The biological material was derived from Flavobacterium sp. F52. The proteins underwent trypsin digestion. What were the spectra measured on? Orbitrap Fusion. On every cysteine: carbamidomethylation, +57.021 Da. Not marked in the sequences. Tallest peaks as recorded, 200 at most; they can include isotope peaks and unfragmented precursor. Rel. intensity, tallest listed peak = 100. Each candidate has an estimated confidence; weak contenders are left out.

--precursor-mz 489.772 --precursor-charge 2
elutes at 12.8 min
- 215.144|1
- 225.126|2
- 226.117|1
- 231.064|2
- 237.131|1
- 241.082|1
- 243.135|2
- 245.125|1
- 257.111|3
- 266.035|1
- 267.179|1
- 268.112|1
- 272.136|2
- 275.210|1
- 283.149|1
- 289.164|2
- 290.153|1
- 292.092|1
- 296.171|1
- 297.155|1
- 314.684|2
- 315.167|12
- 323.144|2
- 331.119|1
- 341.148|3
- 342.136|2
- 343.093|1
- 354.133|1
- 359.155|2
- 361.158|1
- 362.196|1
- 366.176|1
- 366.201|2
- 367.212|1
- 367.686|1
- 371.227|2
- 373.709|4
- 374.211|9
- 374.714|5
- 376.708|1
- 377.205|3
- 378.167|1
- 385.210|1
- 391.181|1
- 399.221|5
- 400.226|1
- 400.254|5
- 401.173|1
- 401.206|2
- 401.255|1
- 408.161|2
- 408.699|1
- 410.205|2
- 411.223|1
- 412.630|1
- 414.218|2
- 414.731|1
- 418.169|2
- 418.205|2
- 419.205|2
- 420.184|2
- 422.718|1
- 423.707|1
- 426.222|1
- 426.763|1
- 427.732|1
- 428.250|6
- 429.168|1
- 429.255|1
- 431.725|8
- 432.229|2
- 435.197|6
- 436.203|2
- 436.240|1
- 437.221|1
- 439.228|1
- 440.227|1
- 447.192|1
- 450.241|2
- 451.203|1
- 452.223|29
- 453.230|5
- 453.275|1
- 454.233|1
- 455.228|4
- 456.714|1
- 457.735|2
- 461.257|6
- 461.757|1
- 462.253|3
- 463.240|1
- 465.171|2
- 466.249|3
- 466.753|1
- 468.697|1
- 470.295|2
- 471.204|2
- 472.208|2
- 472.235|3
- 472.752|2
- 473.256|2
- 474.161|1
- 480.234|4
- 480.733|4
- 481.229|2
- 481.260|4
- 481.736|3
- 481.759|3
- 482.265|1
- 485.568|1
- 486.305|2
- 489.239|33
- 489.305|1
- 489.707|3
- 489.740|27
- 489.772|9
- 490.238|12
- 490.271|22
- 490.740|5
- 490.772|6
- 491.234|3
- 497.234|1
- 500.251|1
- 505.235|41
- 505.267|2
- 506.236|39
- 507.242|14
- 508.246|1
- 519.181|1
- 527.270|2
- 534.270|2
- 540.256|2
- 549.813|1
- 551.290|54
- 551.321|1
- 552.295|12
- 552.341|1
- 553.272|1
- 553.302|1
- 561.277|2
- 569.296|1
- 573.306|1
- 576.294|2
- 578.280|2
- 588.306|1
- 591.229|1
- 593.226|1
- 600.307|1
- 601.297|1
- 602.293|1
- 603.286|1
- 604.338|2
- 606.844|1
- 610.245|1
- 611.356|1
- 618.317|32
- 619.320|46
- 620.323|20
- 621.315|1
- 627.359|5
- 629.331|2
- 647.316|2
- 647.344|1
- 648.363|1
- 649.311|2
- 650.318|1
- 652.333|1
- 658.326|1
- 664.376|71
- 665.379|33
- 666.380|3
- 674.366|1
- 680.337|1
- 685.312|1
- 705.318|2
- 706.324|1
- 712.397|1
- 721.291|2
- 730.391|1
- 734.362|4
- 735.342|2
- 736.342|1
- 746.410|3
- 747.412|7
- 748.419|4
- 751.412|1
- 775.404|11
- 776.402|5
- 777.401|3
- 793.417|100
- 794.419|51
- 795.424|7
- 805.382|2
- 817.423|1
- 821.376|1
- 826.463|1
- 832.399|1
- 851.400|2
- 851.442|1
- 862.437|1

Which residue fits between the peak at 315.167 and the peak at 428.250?
That is a gap of 113.083, so it matches leucine or isoleucine (L/I) (residue mass 113.084).

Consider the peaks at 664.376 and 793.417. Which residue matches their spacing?
A gap of 129.041 fits glutamate (E), residue mass 129.043.

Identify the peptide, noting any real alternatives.
GKELVYNR
Assignment confidence: very high
Other possibilities: none in contention

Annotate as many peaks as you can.
m/z 243.135: internal EL
m/z 272.136: y2-NH3
m/z 289.164: y2
m/z 297.155: b3-H2O
m/z 315.167: b3
m/z 371.227: internal KEL
m/z 400.254: a4
m/z 401.255: a4+i
m/z 411.223: b4-NH3
m/z 428.250: b4
m/z 429.255: b4+i
m/z 435.197: y3-NH3
m/z 436.203: y3-NH3+i
m/z 452.223: y3
m/z 453.230: y3+i
m/z 454.233: y3+2i
m/z 461.257: y7(2+)
m/z 461.757: y7(2+)+i
m/z 470.295: internal KELV
m/z 481.260: parent-NH3(2+)
m/z 481.759: parent-NH3(2+)+i
m/z 482.265: parent-NH3(2+)+2i
m/z 489.772: parent(2+)
m/z 505.267: internal ELVY
m/z 534.270: y4-NH3
m/z 551.290: y4
m/z 552.295: y4+i
m/z 553.302: y4+2i
m/z 647.344: y5-NH3
m/z 664.376: y5
m/z 665.379: y5+i
m/z 666.380: y5+2i
m/z 775.404: y6-H2O
m/z 776.402: y6-H2O+i
m/z 777.401: y6-H2O+2i
m/z 793.417: y6
m/z 794.419: y6+i
m/z 795.424: y6+2i

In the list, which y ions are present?
y2, y3, y4, y5, y6 and y7.

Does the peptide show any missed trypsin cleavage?
Cleavage did not occur after K2; the total is 1.

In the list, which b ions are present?
b3 and b4.

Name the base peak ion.
At m/z 793.417 the ion is y6, which denotes the last 6 residues (ELVYNR), charge 1+.